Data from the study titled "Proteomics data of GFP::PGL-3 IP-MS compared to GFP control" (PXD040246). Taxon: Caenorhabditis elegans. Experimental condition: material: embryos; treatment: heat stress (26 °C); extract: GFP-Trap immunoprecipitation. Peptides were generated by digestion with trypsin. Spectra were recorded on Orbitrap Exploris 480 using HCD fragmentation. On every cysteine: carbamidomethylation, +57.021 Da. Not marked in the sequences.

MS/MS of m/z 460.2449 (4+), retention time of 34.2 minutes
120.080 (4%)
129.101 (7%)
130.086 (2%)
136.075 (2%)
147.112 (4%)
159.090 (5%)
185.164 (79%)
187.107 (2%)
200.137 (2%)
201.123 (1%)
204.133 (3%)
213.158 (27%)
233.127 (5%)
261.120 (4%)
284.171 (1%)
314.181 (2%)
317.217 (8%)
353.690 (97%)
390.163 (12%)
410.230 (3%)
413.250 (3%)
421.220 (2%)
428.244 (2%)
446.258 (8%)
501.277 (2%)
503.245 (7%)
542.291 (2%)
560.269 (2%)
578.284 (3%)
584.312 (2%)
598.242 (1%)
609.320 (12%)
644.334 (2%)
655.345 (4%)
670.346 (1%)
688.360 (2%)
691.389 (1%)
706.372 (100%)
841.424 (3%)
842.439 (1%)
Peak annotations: 147.112 = y(1) +K; 284.171 = y(2) +H; 584.312 = y(5) +SNV; 655.345 = y(6) +A; 841.424 = y(7) +W; 421.220 = y(7) 2+; 200.137 = b(2) +KA; 314.181 = b(3) +N; 413.250 = b(4) +V; 542.291 = b(5) +E; 670.346 = b(6) +Q; 129.101 = y(1)-H2O; 130.086 = y(1)-NH3; 159.090 = Imm-W
Call: KANVEQLDVWASNVHK, 0.90
Mods: none
Calculated mass: 1836.9482 Da
Error: +1.2 ppm
Share of listed intensity explained: 9%
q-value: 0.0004
Source protein: PCI domain-containing protein (rpn-5, Q19324)
Location: 446-461
Species: Caenorhabditis elegans
Precursor neutral mass: 1836.950 Da
Residues the ladder does not order: K1-A2, L7-V9, S12-V14